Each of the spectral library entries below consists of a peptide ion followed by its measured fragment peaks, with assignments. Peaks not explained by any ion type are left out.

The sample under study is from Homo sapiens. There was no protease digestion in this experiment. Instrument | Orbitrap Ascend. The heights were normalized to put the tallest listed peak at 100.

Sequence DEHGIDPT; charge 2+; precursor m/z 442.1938
110.071(16) <Imm-H>
120.066(3) <y1>
185.092(3) <int DP-CO>
195.088(4) <int HG>
199.108(13) <y2-H2O>
213.087(2) <int DP>
217.082(8) <a2>
217.119(48) <y2>
245.077(5) <b2>
249.099(4) <int EH-H2O>
267.109(4) <int EH>
308.172(3) <int HGI>
314.135(7) <y3-H2O>
332.145(3) <y3>
364.125(9) <b3-H2O>
375.675(2) <y7-H2O++>
382.136(17) <b3>
382.665(4) <b7++>
423.199(29) <int HGID>
439.158(27) <b4>
484.240(3) <y5-H2O>
524.247(8) <a5>
534.231(5) <b5-H2O>
552.242(22) <b5>
621.300(29) <y6-H2O>
649.259(18) <b6-H2O>
667.269(100) <b6>
764.322(6) <b7>
Confidence: 99%

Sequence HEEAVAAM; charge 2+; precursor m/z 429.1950
110.071(35) <Imm-H>
150.059(65) <y1>
221.095(22) <y2>
267.109(20) <b2>
378.141(15) <b3-H2O>
396.151(19) <b3>
467.189(48) <b4>
566.257(75) <b5>
609.304(11) <a6>
637.295(100) <b6>
708.330(29) <b7>
Confidence: 99%

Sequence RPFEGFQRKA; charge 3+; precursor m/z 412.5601
120.081(54) <Imm-F>
254.161(16) <b2>
325.192(7) <y5++>
334.141(23) <int FEG>
345.191(4) <y6-NH3++>
383.217(8) <b3-H2O>
401.230(32) <b3>
406.556(4) <precursor-H2O+++>
418.223(4) <y7++>
485.285(12) <y4-NH3>
502.313(29) <y4>
530.272(12) <b4>
540.287(6) <y9++>
559.299(5) <a5>
565.306(4) <b9-NH3++>
569.284(6) <b5-H2O>
570.267(3) <b5-NH3>
587.294(35) <b5>
649.380(10) <y5>
706.405(35) <y6>
835.441(4) <y7>
1146.614(13) <b9>
1235.664(100) <precursor>
Confidence: 99%

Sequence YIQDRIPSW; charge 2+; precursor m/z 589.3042
136.076(27) <Imm-Y>
157.097(2) <int PS-CO>
159.092(3) <Imm-W>
185.092(5) <int PS>
205.097(5) <y1>
249.160(46) <a2>
277.155(6) <b2>
292.129(6) <y2>
389.182(15) <y3>
400.195(2) <int QDR>
405.214(2) <b3>
451.230(5) <y7++>
507.772(1) <y8++>
513.280(3) <int IQDR>
658.369(6) <y5>
659.311(1) <b5-NH3>
676.342(16) <b5>
761.431(12) <a6>
772.402(1) <b6-NH3>
773.394(22) <y6>
789.426(24) <b6>
883.444(12) <y7-H2O>
884.431(10) <y7-NH3>
901.454(100) <y7>
945.518(5) <a8>
955.501(2) <b8-H2O>
956.492(1) <b8-NH3>
973.511(14) <b8>
1014.537(7) <y8>
Confidence: 99%

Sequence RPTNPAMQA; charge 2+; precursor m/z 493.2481
200.103(22) <y2-H2O>
201.087(21) <y2-NH3>
218.114(7) <y2>
283.657(6) <b5++>
319.175(14) <b6++>
332.128(8) <y3-NH3>
469.252(68) <b4>
517.245(6) <y5>
609.348(12) <a6>
637.342(100) <b6>
740.388(28) <a7>
768.383(88) <b7>
Confidence: 98%